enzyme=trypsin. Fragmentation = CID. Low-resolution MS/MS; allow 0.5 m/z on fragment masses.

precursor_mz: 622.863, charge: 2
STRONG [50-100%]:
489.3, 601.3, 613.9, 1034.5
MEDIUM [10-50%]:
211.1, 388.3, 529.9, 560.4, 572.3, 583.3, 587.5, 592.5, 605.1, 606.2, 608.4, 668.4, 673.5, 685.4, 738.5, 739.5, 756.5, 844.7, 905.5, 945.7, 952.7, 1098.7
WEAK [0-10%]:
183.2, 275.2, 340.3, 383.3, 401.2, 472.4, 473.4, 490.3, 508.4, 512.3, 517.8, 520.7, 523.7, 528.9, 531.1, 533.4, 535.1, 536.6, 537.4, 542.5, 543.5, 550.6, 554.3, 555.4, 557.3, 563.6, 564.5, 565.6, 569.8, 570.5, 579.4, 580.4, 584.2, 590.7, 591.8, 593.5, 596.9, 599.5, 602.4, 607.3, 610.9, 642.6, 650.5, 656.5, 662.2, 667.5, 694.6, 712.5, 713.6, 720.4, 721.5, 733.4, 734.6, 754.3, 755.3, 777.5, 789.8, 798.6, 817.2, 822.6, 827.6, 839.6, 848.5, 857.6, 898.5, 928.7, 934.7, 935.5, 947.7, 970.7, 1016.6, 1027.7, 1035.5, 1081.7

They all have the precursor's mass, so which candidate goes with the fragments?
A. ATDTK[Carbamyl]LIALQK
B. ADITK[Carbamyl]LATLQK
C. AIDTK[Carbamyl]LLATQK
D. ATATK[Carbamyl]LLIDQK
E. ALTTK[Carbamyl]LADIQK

Answer: B

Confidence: good, 90%
Labelled peaks:
m/z 489.3: y4
m/z 613.9: precursor-H2O^2
m/z 673.5: y6
m/z 560.4: y5
m/z 756.5: b7
m/z 739.5: b7-NH3
m/z 1098.7: b10
m/z 529.9: y9^2
m/z 844.7: y7
m/z 685.4: b6
m/z 388.3: y3
m/z 945.7: y8
m/z 738.5: b7-H2O
m/z 572.3: b5
m/z 668.4: b6-NH3
m/z 587.5: y10^2
m/z 554.3: b5-H2O
m/z 970.7: b9
m/z 473.4: y8^2
m/z 401.2: b4
m/z 857.6: b8
m/z 275.2: y2
m/z 839.6: b8-H2O
m/z 542.5: y5-H2O
m/z 827.6: y7-NH3
m/z 667.5: b6-H2O
m/z 490.3: y4 M+1
m/z 383.3: b4-H2O
m/z 1081.7: b10-NH3